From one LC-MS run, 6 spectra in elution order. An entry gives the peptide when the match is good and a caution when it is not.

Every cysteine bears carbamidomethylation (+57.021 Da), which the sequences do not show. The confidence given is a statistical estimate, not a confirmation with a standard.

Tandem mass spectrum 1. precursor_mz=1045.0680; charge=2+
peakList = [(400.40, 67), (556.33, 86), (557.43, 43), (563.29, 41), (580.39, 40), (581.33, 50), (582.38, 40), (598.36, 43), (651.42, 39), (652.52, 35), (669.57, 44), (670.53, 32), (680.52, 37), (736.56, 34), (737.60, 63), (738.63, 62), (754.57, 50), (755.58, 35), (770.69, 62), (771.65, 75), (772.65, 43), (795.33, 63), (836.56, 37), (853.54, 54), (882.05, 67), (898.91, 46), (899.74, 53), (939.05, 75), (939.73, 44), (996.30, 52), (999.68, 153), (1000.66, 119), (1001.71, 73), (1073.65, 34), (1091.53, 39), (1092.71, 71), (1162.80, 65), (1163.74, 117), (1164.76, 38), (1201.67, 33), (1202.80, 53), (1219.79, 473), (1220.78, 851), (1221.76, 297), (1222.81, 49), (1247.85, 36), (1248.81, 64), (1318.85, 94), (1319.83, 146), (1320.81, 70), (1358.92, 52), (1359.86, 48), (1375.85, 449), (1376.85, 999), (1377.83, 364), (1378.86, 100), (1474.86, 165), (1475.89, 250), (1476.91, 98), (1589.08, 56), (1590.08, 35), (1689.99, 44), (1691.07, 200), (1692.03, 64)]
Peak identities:
400.40	y4
556.33	y5
669.57	y6
770.69	y7
999.68	y9
1162.80	y10
1219.79	y11
1318.85	y12
1375.85	y13
1474.86	y14
1319.83	b13
1689.99	b16
1202.80	y11-NH3
1358.92	y13-NH3
598.36	b6-NH3
754.57	b8-NH3
853.54	b9-NH3
1073.65	b11-NH3
1163.74	a12
1000.66	y9 13C
1320.81	b13 13C
1359.86	y13-NH3 13C
Suggested sequence: VNNSSLVGVGYTQTLRPGVK [90%]
PTMs: none | From protein: Non-selective voltage-gated ion channel VDAC2 (VDAC2, A0A8V0ZPZ5) | Location: 288-307 | Protein's organism: Gallus gallus

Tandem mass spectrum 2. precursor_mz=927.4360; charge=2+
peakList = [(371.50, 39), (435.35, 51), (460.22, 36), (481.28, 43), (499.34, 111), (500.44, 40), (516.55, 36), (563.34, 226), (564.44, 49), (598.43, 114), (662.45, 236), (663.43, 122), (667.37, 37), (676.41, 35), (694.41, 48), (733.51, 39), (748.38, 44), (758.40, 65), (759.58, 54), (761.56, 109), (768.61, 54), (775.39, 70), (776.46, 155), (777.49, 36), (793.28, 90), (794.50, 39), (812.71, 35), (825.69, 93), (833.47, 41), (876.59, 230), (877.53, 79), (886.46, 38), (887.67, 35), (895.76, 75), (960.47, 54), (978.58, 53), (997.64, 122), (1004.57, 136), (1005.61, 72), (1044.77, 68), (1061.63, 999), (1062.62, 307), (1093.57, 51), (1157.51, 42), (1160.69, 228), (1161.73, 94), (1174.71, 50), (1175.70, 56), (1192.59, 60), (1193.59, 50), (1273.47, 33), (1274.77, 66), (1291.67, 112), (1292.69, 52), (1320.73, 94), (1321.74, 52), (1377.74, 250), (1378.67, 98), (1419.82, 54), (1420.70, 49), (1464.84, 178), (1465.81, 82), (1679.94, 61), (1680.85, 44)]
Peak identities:
435.35	y3
761.56	y6
876.59	y7
1192.59	y10
662.45	b6
776.46	b7
978.58	b9
1093.57	b10
1419.82	b13
1679.94	b15
1061.63	y9-NH3
1174.71	y10-H2O
1175.70	y10-NH3
758.40	b7-H2O
960.47	b9-H2O
748.38	a7
663.43	b6 13C
777.49	b7 13C
877.53	y7 13C
1062.62	y9-NH3 13C
1193.59	y10 13C
1420.70	b13 13C
1680.85	b15 13C
Suggested sequence: SIDVSCNDSDLVNFIR [90%]
PTMs: only the fixed ones

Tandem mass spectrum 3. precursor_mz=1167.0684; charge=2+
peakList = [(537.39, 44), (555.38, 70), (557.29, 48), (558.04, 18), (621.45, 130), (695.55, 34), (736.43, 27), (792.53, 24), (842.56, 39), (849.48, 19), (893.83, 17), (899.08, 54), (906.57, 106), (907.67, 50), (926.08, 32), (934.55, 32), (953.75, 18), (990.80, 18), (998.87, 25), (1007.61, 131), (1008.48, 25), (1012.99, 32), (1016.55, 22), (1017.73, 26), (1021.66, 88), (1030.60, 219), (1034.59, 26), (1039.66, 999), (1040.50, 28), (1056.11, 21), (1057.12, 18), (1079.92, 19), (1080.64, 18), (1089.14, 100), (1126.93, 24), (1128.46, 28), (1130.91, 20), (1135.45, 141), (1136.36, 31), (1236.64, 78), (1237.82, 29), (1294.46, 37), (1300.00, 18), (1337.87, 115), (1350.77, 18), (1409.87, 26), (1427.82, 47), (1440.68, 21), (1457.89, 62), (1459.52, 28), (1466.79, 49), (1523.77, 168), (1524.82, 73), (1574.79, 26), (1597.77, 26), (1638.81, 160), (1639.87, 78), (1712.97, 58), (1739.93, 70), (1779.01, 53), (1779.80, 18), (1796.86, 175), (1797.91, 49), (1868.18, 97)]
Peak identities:
792.53	b7
1135.45	b10
1523.77	y13-H2O
1136.36	b10 13C
Suggested sequence: M(ox)ISLMLSEDVNRGKMQSYSK [10%]; MISLMLSEDVNRGKM(ox)QSYSK [10%]; MISLM(ox)LSEDVNRGKMQSYSK [5%]

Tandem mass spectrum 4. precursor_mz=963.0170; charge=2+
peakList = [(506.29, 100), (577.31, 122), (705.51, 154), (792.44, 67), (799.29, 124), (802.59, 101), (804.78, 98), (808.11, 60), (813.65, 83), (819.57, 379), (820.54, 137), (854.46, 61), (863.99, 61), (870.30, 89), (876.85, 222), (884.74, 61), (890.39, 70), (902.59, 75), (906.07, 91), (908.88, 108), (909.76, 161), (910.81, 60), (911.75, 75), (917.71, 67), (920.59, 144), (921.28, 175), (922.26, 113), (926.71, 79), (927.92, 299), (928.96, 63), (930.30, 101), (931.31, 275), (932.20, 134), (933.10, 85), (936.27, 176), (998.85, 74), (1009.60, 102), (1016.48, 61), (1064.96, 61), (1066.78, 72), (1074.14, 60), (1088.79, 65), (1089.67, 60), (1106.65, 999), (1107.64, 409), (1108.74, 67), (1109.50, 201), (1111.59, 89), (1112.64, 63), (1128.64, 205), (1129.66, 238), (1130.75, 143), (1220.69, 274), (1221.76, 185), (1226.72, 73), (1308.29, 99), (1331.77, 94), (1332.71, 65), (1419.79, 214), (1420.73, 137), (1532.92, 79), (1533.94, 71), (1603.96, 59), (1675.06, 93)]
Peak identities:
799.29	y7
1009.60	y9
1106.65	y10
1220.69	y11
1419.79	y13
1675.06	y16
506.29	b5
577.31	b6
705.51	b7
819.57	b8
1088.79	y10-H2O
1331.77	y12-NH3
802.59	b8-NH3 or y15 2+
820.54	b8 13C
1107.64	y10 13C
1221.76	y11 13C
1332.71	y12-NH3 13C
1420.73	y13 13C
Suggested sequence: IHAALAQNPPIGSFDVFK [99%]
PTMs: none | From protein: Sugar phosphate phosphatase (CCDC170, A0A8V0XT60) | Location: 123-140 | Protein's organism: Gallus gallus

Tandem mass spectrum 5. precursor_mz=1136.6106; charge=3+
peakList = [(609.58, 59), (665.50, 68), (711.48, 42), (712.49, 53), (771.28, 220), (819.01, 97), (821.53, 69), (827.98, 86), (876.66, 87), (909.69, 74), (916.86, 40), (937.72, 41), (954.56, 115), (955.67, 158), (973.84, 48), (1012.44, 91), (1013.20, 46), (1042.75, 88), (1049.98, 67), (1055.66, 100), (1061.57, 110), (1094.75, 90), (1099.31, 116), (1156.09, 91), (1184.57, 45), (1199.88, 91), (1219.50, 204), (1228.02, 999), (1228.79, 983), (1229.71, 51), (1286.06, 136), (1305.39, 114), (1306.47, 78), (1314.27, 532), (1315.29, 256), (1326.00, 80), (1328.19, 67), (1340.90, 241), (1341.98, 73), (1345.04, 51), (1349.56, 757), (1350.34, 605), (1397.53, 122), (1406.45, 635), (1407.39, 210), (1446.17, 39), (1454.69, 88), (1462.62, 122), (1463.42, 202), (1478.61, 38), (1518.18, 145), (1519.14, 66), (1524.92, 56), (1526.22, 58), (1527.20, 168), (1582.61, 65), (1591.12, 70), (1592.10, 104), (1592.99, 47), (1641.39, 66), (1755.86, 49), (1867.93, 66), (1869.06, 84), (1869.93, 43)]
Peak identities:
609.58	y11 2+
1099.31	y19 2+
1156.09	y20 2+
1228.02	y22 2+
1349.56	y25 2+
1526.22	y28 2+
1591.12	y29 2+
711.48	b6
954.56	b9
1867.93	b17
1462.62	y27 2+ or b14
1869.06	b17 13C
Suggested sequence: KVEQLIAGDGSLNHEYLPILGLPEFRANASR [99%]
PTMs: none | From protein: Aspartate aminotransferase, cytoplasmic (GOT1, P00504) | Location: 55-85 | Protein's organism: Gallus gallus

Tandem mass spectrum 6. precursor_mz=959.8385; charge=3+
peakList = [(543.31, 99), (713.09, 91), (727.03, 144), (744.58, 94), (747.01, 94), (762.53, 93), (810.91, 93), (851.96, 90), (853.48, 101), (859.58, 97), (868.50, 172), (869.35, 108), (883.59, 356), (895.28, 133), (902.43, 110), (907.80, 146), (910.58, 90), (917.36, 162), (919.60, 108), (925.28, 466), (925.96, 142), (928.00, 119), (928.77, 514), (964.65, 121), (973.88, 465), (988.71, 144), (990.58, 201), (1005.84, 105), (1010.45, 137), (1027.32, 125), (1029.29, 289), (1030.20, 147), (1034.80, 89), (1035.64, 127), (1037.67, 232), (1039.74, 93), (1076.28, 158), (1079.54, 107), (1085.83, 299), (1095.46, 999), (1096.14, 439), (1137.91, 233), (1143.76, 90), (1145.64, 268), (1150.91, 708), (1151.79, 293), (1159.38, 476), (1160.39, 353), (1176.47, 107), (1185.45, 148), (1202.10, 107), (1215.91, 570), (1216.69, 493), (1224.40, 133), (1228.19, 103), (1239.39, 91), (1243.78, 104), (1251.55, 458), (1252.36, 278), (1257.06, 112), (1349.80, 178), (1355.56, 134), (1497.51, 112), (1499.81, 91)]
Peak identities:
925.28	y16 2+
973.88	y17 2+
1037.67	y18 2+
1095.46	y19 2+
1159.38	y20 2+
1215.91	y21 2+
1251.55	y22 2+
883.59	y23 3+
1355.56	b13
543.31	b6-H2O
868.50	y15 2+ or b17-H2O 2+
Suggested sequence: ASAFALQDQPIVNAVIDDTTKEIVYR [90%]
PTMs: none | From protein: Dihydrolipoyllysine-residue succinyltransferase component of 2-oxoglutarate dehydrogenase complex, mitochondrial (DLST, A0A1D5PQV3) | Location: 308-333 | Protein's organism: Gallus gallus

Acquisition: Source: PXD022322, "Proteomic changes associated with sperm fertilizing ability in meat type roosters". The material is from Gallus gallus. Experimental condition: material: spermatozoa. Protein cleavage by trypsin. Data acquired on LTQ Orbitrap Velos. MS2 resolution: low (0.5 m/z tolerance).